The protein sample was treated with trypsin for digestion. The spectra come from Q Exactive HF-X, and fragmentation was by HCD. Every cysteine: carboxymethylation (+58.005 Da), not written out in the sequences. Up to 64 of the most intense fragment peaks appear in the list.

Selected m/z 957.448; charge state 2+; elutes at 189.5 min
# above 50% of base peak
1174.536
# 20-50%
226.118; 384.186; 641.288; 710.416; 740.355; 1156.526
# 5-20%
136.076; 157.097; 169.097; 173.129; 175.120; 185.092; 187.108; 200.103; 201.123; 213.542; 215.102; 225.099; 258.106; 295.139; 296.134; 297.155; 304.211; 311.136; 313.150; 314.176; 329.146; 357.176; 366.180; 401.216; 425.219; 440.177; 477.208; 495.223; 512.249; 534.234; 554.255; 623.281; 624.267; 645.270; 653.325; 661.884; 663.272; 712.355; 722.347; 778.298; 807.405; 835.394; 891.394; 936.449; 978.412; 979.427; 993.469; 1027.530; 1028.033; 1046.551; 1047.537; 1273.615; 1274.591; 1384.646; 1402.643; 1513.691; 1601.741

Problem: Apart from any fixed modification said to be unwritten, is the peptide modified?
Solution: No, nothing to report.

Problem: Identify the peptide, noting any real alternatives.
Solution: SPQAQEVPVSIDEGHTGY
Posterior probability: 0.99

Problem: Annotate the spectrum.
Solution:
m/z 136.08: Y immonium
m/z 157.10: a2
m/z 169.10: internal VS-H2O
m/z 173.13: internal SI-CO
m/z 185.09: b2
m/z 187.11: internal VS
m/z 200.10: internal QA
m/z 201.12: internal SI
m/z 226.12: internal PQ
m/z 258.11: internal QE
m/z 295.14: b3-H2O
m/z 296.13: internal GHT
m/z 297.16: internal PQA
m/z 311.14: internal AQE-H2O
m/z 313.15: b3
m/z 329.15: internal AQE
m/z 357.18: internal QEV
m/z 366.18: b4-H2O
m/z 384.19: b4
m/z 477.21: y4
m/z 495.22: b5-NH3
m/z 512.25: b5
m/z 534.23: y5
m/z 554.26: internal PQAQE
m/z 623.28: b6-H2O
m/z 624.27: b6-NH3
m/z 641.29: b6
m/z 653.33: internal PQAQEV
m/z 663.27: y6
m/z 722.35: b7-H2O
m/z 740.36: b7
m/z 778.30: y7
m/z 978.41: y9
m/z 1156.53: y11-H2O
m/z 1174.54: y11
m/z 1384.65: y13-H2O
m/z 1402.64: y13
m/z 1601.74: y15

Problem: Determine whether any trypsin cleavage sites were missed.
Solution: There are none.

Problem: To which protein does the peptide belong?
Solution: Microtubule associated protein 1A (MAP1A, F7HYN0, Callithrix jacchus), residues 1307 to 1324.